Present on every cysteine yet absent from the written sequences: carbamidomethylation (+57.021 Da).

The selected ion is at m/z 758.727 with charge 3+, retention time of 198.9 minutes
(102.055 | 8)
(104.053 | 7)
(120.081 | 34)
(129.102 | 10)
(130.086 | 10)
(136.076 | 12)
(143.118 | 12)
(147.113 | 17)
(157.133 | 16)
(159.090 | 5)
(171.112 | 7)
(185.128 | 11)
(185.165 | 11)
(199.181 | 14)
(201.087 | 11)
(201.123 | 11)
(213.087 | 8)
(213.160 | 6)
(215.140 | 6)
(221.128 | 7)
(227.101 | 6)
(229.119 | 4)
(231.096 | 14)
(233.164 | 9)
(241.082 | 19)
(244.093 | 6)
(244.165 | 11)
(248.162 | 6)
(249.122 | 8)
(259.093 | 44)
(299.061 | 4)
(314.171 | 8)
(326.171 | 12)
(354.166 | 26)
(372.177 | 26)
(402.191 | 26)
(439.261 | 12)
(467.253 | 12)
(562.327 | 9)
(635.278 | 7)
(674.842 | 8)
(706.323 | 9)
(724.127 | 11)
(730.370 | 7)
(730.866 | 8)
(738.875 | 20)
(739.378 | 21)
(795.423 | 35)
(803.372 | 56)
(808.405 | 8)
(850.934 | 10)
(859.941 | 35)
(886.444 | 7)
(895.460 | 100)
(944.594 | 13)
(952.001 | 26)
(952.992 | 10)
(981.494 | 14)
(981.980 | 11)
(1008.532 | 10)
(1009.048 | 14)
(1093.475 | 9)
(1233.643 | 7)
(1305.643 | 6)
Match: EELIAELQDCEGLIVRSATK - 99%
Monoisotopic mass: 2273.1573 Da; Bonds covered: 12 of 19; Source protein: D-3-phosphoglycerate dehydrogenase (PHGDH, O43175); Taxon: Homo sapiens; Order taken from the database: C10-E11, G12-V15, R16-A18
Peak assignments:
147.113	y1
248.162	y2
562.327	y5
944.594	y9
1233.643	y11
674.842	y12^2
738.875	y13^2
795.423	y14^2
859.941	y15^2
895.460	y16^2
952.001	y17^2
1008.532	y18^2
259.093	b2
372.177	b3
129.102	y1-H2O
130.086	y1-NH3
730.370	y13-NH3^2
850.934	y15-H2O^2
886.444	y16-H2O^2
241.082	b2-H2O
354.166	b3-H2O
467.253	b4-H2O
102.055	a1
231.096	a2
143.118	internal GL-CO
157.133	internal IA-CO
171.112	internal GL
185.128	internal IA
185.165	internal IV-CO
201.087	internal AE
213.160	internal IV
244.093	internal QD
314.171	internal IAE
730.866	y13-NH3^2 iso1
739.378	y13^2 iso1

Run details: Taxonomy: Homo sapiens. Conditions of this sample: material: colorectal tissue, microdissected cells (FFPE); clinical group: cancer. Proteolytic enzyme: trypsin. Tandem mass spectra were obtained by HCD.